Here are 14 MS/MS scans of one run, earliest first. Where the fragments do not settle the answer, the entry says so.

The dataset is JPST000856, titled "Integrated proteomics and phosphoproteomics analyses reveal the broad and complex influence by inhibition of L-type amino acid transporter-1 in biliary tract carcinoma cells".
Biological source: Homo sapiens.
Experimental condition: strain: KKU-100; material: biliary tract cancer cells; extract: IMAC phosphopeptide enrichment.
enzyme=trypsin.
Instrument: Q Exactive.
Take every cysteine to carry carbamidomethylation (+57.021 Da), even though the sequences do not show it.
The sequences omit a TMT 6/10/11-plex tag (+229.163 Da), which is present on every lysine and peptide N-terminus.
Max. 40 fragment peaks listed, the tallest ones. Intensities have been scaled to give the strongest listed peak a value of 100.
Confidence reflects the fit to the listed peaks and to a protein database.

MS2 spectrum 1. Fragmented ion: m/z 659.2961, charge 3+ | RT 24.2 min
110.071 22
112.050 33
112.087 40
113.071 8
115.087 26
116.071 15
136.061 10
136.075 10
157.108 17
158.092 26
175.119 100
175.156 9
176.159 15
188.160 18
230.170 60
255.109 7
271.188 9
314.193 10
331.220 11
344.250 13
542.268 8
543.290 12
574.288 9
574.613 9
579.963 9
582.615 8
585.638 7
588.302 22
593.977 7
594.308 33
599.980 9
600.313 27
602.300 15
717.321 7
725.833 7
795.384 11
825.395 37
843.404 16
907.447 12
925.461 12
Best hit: RT(ph)SNERPGS(ph)GQGQGR (25%) or RTS(ph)NERPGS(ph)GQGQGR (25%) or RT(ph)S(ph)NERPGSGQGQGR (10%)
Peak labels for the first candidate: 112.087: imm(R-NH3); 157.108: y1-H2O; 158.092: y1-NH3; 175.119: y1; 230.170: intact tag; 602.300: y6; 825.395: y9-H3PO4

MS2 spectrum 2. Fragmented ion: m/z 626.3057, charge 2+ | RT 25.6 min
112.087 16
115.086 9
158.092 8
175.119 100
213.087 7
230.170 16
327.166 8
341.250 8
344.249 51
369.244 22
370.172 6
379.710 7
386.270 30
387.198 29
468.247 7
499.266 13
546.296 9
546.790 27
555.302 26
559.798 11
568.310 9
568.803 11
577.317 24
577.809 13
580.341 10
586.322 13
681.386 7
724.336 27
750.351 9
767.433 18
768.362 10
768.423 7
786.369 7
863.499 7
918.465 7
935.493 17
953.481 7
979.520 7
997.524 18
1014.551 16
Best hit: RPNTS(ph)PDR (90%)
PTMs: phosphorylation on S5
Formula: C45[13C]4H84N16[15N]O19P
Protein's organism: Homo sapiens
Peak labels: 112.087: imm(R-NH3); 158.092: y1-NH3; 175.119: y1; 230.170: intact tag; 370.172: y3-NH3; 386.270: b1; 387.198: y3; 577.317: parent-H3PO4++; 580.341: b3-NH3; 681.386: b4-NH3; 767.433: b5-H3PO4; 768.362: y7-H3PO4; 979.520: b7-H3PO4

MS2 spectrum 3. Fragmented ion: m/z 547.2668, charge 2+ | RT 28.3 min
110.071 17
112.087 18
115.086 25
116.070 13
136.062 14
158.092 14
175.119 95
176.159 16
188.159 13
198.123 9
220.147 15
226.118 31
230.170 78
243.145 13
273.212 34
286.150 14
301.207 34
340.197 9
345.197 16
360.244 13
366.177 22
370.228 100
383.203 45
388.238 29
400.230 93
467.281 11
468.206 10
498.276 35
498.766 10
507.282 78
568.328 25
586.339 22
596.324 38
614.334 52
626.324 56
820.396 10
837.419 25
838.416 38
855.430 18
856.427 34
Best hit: AS(ph)PEPQR (99%)
PTMs: phosphorylation on S2
Formula: C40[13C]4H74N12[15N]O17P
Protein's organism: Homo sapiens
Peak labels: 112.087: imm(R-NH3); 158.092: y1-NH3; 175.119: y1; 198.123: int PQ-CO; 226.118: int PQ; 230.170: intact tag; 273.212: a1; 286.150: y2-NH3; 301.207: b1; 370.228: b2-H3PO4; 383.203: y3-NH3; 400.230: y3; 467.281: b3-H3PO4; 468.206: b2; 498.276: parent-H3PO4++; 596.324: b4-H3PO4; 626.324: y5

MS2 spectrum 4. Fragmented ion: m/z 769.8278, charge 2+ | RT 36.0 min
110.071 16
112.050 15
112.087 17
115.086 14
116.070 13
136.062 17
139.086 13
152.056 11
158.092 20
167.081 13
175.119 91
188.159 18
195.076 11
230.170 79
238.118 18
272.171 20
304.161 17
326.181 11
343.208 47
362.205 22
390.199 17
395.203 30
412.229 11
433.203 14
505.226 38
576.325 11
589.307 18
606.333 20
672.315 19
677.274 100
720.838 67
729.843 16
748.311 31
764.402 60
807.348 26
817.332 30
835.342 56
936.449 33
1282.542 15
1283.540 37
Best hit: CDGDASPPS(ph)PAR (99%)
PTMs: phosphorylation on S9
Formula: C56[13C]4H97N17[15N]O25PS
Protein's organism: Homo sapiens
Peak labels: 112.087: imm(R-NH3); 158.092: y1-NH3; 175.119: y1; 230.170: intact tag; 326.181: y3-NH3; 343.208: y3; 362.205: a1; 390.199: b1; 412.229: y4-H3PO4; 505.226: b2; 606.333: y6-H3PO4; 677.274: b4; 720.838: parent-H3PO4++; 748.311: b5; 764.402: y8-H3PO4; 807.348: a6; 817.332: b6-H2O; 835.342: b6; 936.449: y10-H3PO4

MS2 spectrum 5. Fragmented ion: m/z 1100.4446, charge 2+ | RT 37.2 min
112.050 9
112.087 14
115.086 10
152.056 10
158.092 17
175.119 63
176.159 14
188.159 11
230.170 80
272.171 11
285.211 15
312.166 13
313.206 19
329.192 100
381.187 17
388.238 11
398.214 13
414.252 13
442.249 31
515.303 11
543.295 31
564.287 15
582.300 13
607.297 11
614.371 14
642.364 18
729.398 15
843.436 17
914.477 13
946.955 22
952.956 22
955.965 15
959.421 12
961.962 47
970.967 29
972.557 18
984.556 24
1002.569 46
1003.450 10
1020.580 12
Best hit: M(ox)ETVS(ph)NASSSSNPSS(ph)PGR (40%) or M(ox)ETVSNAS(ph)SSSNPSS(ph)PGR (15%) or M(ox)ETVSNASS(ph)SSNPSS(ph)PGR (10%) or M(ox)ETVSNASSS(ph)SNPSS(ph)PGR (10%)
Peak labels for the first candidate: 112.087: imm(R-NH3); 158.092: y1-NH3; 175.119: y1; 230.170: intact tag; 312.166: y3-NH3; 329.192: y3; 398.214: y4-H3PO4; 442.249: b2-CH4SO; 543.295: b3-CH4SO; 582.300: y6-H3PO4; 607.297: b3; 642.364: b4-CH4SO

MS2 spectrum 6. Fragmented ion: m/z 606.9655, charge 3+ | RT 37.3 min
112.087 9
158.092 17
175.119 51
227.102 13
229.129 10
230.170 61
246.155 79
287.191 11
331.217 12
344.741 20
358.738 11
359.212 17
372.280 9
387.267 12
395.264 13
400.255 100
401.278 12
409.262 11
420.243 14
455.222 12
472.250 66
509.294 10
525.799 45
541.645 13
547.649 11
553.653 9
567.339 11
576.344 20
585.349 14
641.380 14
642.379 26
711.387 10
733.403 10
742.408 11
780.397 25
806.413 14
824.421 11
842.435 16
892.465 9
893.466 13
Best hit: EKT(ph)PATT(ph)PEAR (75%) or EKT(ph)PAT(ph)TPEAR (20%)
Protein's organism: Homo sapiens
Peak labels for the first candidate: 112.087: imm(R-NH3); 158.092: y1-NH3; 175.119: y1; 227.102: int PE; 229.129: y2-NH3; 230.170: intact tag; 246.155: y2; 331.217: a1; 358.738: b2++; 359.212: b1; 400.255: b3-H3PO4++; 455.222: y4-NH3; 472.250: y4; 824.421: y8-H3PO4

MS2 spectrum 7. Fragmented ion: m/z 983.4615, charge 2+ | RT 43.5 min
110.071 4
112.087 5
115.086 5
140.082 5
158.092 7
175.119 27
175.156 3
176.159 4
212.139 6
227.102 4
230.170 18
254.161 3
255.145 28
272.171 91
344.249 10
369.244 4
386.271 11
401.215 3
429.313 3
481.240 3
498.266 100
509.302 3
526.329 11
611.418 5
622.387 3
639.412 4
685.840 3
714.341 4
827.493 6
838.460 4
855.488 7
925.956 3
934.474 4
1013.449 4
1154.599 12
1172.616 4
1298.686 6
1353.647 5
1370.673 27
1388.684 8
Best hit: RAS(ph)ISEPSDTDPEPR (90%) or RASIS(ph)EPSDTDPEPR (10%)
PTMs: phosphorylation on S3
Formula: C75[13C]4H130N22[15N]O33P
Protein's organism: Homo sapiens
Peak labels for the first candidate: 112.087: imm(R-NH3); 158.092: y1-NH3; 175.119: y1; 227.102: int EP; 230.170: intact tag; 254.161: y2-H2O; 255.145: y2-NH3; 272.171: y2; 386.271: b1; 401.215: y3; 429.313: a2; 481.240: y4-NH3; 498.266: y4; 526.329: b3-H3PO4; 639.412: b4-H3PO4; 685.840: b11-H3PO4++; 714.341: y6; 855.488: b6-H3PO4; 934.474: parent-H3PO4++; 1013.449: y9; 1154.599: b9-H3PO4; 1370.673: b11-H3PO4

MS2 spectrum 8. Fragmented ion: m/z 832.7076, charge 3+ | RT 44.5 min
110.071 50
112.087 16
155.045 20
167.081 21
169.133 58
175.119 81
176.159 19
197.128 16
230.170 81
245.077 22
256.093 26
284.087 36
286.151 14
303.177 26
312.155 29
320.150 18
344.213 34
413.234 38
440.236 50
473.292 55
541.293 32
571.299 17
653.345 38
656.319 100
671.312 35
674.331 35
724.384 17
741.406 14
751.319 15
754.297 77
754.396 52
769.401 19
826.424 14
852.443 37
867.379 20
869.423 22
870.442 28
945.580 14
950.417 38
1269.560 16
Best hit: NS(ph)QDITPVDNSM(ox)DSNIHQR (99%)
PTMs: phosphorylation on S2 and oxidation on M12
Formula: C94[13C]4H160N30[15N]O41PS
Protein's organism: Homo sapiens
Peak labels: 110.071: imm(H); 112.087: imm(R-NH3); 169.133: int PV-CO; 175.119: y1; 197.128: int PV; 230.170: intact tag; 286.151: y2-NH3; 303.177: y2; 312.155: int PVD; 344.213: b1; 413.234: b2-H3PO4; 440.236: y3; 541.293: b3-H3PO4; 656.319: b4-H3PO4; 754.297: b4; 754.396: y6; 769.401: b5-H3PO4; 867.379: b5; 869.423: y7; 950.417: b6-H2O

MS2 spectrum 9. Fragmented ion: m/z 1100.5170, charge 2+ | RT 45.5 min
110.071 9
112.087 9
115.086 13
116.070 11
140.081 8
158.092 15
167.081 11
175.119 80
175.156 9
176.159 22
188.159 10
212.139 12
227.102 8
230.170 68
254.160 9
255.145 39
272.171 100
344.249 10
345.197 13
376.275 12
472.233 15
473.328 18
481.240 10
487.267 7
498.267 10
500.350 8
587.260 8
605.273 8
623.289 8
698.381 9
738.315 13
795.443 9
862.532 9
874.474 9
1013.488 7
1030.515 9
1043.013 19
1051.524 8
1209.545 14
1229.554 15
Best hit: RRFSDS(ph)EGEETVPEPR (45%) or RRFS(ph)DSEGEETVPEPR (45%)
Protein's organism: Homo sapiens
Peak labels for the first candidate: 112.087: imm(R-NH3); 158.092: y1-NH3; 175.119: y1; 227.102: int PE; 230.170: intact tag; 254.160: y2-H2O; 255.145: y2-NH3; 272.171: y2; 481.240: y4-NH3; 498.267: y4; 698.381: y6; 874.474: b5-NH3; 1013.488: y9; 1051.524: parent-H3PO4++

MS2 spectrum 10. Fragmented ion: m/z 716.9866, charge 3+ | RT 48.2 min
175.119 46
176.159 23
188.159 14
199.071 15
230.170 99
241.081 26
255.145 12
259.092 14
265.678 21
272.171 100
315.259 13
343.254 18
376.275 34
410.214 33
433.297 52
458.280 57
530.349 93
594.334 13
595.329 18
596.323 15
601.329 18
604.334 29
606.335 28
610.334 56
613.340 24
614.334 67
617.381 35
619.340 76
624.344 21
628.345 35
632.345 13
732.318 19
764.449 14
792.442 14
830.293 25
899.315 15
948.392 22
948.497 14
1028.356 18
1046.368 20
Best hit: ST(ph)CGDSEVEEESPGK (75%) or S(ph)TCGDSEVEEESPGK (15%)
Protein's organism: Homo sapiens
Peak labels for the first candidate: 230.170: intact tag; 265.678: y3++; 376.275: y1; 433.297: y2; 530.349: y3; 617.381: y4; 732.318: b5-H3PO4; 830.293: b5; 899.315: b6-H2O; 948.392: b7-H3PO4; 1028.356: b7-H2O; 1046.368: b7

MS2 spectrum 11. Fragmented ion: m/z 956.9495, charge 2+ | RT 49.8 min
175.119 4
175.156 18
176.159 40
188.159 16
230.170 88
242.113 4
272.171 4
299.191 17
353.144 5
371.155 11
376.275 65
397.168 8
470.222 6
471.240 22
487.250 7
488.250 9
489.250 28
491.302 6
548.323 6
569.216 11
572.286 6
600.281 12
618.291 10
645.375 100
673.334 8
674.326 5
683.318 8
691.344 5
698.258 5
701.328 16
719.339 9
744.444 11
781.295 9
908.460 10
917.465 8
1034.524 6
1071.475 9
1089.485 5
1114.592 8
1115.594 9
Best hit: S(ph)GDETPGSEVPGDK (99%)
PTMs: phosphorylation on S1
Formula: C71[13C]8H128N17[15N]2O33P
Protein's organism: Homo sapiens
Peak labels: 230.170: intact tag; 242.113: int PGS; 371.155: int PGSE; 376.275: y1; 397.168: b1; 470.222: int PGSEV; 471.240: b3-H3PO4; 491.302: y2; 548.323: y3; 569.216: b3; 600.281: b4-H3PO4; 645.375: y4; 698.258: b4; 701.328: b5-H3PO4; 744.444: y5; 781.295: b5-H2O; 1071.475: b9-H3PO4; 1114.592: y9; 1115.594: y9 isotope

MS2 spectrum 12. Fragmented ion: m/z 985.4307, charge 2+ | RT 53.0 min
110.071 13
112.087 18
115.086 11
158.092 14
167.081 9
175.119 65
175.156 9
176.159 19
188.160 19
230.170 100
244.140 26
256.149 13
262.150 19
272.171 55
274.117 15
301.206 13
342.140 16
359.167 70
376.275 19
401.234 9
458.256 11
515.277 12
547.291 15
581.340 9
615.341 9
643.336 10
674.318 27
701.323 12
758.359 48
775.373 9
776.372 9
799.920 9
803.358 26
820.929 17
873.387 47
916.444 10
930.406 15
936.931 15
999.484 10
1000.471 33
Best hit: GGGGGQDNGLEGLGNDS(ph)R with an M+1 precursor (90%)
PTMs: phosphorylation on S17
Formula: C71[13C]4H123N25[15N]O34P
Peak labels: 112.087: imm(R-NH3); 158.092: y1-NH3; 175.119: y1; 230.170: intact tag; 244.140: y2-H3PO4; 359.167: y3-H3PO4; 401.234: b3; 458.256: b4; 515.277: b5; 615.341: a6; 643.336: b6; 758.359: b7; 999.484: y10-H3PO4

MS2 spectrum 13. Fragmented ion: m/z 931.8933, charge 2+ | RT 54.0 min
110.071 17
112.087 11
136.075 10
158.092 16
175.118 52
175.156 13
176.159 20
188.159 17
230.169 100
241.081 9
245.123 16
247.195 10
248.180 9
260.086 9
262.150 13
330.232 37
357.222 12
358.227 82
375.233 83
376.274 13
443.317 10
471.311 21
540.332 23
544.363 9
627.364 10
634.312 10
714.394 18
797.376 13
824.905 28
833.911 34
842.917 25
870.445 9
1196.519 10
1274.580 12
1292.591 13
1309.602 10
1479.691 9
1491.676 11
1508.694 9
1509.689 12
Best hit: QLS(ph)SSSS(ph)YSGDISR (50%) or QLS(ph)SSS(ph)SYSGDISR (30%) or QLSS(ph)SSS(ph)YSGDISR (5%)
Protein's organism: Homo sapiens
Peak labels for the first candidate: 112.087: imm(R-NH3); 136.075: imm(Y); 158.092: y1-NH3; 175.118: y1; 230.169: intact tag; 245.123: y2-NH3; 260.086: int SGD; 262.150: y2; 330.232: a1; 357.222: y3-H2O; 358.227: b1; 375.233: y3; 443.317: a2; 471.311: b2; 540.332: b3-H3PO4; 627.364: b4-H3PO4; 634.312: y6; 714.394: b5-H3PO4; 797.376: y7

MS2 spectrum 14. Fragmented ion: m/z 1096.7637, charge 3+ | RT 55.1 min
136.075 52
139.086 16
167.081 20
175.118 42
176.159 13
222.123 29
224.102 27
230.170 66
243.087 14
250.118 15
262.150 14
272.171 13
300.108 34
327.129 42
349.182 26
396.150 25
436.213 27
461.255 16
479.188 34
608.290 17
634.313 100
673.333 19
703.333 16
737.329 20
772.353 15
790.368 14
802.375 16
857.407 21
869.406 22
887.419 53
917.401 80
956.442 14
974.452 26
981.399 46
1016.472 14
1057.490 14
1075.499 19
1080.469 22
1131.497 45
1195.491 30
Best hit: SGSM(ox)EEDVDTS(ph)PGGDYYTSPSS(ph)PTSSSR (65%) or SGSM(ox)EEDVDT(ph)SPGGDYYTSPSS(ph)PTSSSR (15%) or SGSM(ox)EEDVDTSPGGDY(ph)YTSPSS(ph)PTSSSR (10%)
Protein's organism: Homo sapiens
Peak labels for the first candidate: 136.075: imm(Y); 175.118: y1; 230.170: intact tag; 262.150: y2; 327.129: int PGGD; 349.182: y3; 436.213: y4; 461.255: b3; 608.290: b4; 634.313: y6; 673.333: b5-CH4SO; 703.333: y7-H3PO4; 737.329: b5; 790.368: y8-H3PO4; 802.375: b6-CH4SO; 887.419: y9-H3PO4; 917.401: b7-CH4SO; 974.452: y10-H3PO4; 981.399: b7; 1016.472: b8-CH4SO; 1075.499: y11-H3PO4; 1080.469: b8; 1131.497: b9-CH4SO; 1195.491: b9